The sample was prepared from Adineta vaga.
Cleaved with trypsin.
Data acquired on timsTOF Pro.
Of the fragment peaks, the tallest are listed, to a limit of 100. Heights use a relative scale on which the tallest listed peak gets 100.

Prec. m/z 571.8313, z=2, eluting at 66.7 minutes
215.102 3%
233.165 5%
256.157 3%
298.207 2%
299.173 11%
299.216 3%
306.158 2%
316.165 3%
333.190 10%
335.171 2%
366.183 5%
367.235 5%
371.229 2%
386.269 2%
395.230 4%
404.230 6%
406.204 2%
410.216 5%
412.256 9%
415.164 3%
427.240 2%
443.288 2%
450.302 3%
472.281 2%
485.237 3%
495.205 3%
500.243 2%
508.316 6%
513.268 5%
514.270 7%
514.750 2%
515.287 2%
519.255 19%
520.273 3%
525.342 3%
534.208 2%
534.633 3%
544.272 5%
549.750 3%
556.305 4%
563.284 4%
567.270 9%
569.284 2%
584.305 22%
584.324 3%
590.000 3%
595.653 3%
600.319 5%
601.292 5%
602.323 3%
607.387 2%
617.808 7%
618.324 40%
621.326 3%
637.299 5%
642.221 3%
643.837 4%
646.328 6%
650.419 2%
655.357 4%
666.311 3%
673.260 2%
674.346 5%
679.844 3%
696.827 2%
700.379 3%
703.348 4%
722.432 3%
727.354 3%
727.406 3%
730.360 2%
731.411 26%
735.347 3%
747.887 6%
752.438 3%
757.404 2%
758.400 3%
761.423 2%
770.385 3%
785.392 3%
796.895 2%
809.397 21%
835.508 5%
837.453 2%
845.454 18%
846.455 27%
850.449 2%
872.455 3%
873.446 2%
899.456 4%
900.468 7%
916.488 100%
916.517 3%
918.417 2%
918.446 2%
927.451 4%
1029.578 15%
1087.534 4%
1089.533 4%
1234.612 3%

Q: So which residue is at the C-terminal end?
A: Lysine, written K.

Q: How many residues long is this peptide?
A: Number of residues: 10.

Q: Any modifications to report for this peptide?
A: No.

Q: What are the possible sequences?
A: LIANIVDAWK
ID confidence: 99%

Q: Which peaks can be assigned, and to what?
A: VD internal (215.10), b3 (298.21), IAN internal (299.17), y2-17 (316.17), y2 (333.19), b4-17 (395.23), y3 (404.23), b4 (412.26), b5-17 (508.32), y9^2 (515.29), y4 (519.26), b5 (525.34), y5-18 (600.32), y5-17 (601.29), b6-17 (607.39), y5 (618.32), y6 (731.41), y7 (845.45), y8-17 (899.46), y8 (916.49), y9 (1029.58)

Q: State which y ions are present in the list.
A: y2, y3, y4, y5, y6, y7, y8 and y9.

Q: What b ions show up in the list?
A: b3, b4 and b5.

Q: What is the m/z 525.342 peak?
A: It is b5 at m/z 525.342: the first 5 residues (LIANI), charge 1+.